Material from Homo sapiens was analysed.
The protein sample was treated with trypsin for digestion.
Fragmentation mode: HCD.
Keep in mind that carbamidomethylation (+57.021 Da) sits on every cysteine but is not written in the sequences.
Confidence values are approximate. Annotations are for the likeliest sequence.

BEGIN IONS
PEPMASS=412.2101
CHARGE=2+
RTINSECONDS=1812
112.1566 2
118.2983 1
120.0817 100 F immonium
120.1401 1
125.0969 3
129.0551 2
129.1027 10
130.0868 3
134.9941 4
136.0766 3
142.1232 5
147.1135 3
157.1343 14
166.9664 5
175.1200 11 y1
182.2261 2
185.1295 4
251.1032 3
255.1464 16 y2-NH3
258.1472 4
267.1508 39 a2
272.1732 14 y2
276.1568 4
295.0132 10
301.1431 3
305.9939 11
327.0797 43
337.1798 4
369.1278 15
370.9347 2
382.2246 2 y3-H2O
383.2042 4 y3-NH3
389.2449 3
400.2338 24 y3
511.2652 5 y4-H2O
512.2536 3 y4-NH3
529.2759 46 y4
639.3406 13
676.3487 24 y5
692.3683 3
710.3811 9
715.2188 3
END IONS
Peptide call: FFEQPR (confidence 99%)
Mods: none | Formula: C39H54N10O10 | Monoisotopic mass: 822.4024 Da | Error: +3.9 ppm | Explained intensity: 60% | From protein: Tubulin monoglutamylase TTLL4 (TTLL4, Q14679) | Protein positions: 1038-1043 | Organism: Homo sapiens | Order not shown by the fragments: none